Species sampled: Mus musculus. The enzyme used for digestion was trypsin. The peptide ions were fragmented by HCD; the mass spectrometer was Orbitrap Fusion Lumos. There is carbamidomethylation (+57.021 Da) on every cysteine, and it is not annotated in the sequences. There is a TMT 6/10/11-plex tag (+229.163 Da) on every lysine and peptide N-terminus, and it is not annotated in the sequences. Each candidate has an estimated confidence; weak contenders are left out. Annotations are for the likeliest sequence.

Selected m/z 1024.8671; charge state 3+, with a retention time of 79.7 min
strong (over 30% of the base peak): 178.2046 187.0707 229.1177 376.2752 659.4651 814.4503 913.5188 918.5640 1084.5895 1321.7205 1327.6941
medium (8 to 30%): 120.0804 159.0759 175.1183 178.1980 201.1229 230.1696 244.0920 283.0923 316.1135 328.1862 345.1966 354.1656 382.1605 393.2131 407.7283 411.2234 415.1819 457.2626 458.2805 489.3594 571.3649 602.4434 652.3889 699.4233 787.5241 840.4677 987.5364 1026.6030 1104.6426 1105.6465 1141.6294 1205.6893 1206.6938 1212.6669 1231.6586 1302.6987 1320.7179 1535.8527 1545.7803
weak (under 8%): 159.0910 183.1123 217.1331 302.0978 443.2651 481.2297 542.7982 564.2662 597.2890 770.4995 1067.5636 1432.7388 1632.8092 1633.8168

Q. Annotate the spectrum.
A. y1 +R 175.1183, y5 652.3889, y7 +ST 840.4677, y8 +F 987.5364, y9 +P 1084.5895, y9++ 542.7982, y10 +F 1231.6586, y11 +A 1302.6987, y13 +NE 1545.7803, y14 +S 1632.8092, b1 +D 345.1966, b2 +I 458.2805, b3 +L 571.3649, b4 +Q 699.4233, b5 +D 814.4503, b6 +V 913.5188, b7 +L 1026.6030, b8 +D 1141.6294, b9 +A 1212.6669, b10 +D 1327.6941, y9-NH3 1067.5636, internal DA-CO 159.0759, internal LS-H2O 183.1123, internal DA 187.0707, internal LS 201.1229, internal LD 229.1177, internal QD 244.0920, internal DAD 302.0978, internal DVL 328.1862, internal LDAD 415.1819, immonium F 120.0804, intact tag 230.1696, y14 13C 1633.8168

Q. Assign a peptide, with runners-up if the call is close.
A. DILQDVLDADLSNEAFPFSTHQLVR
Est. probability: 99%

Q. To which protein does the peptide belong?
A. Sarcosine dehydrogenase, mitochondrial (Sardh, Q99LB7), residues 693 to 717.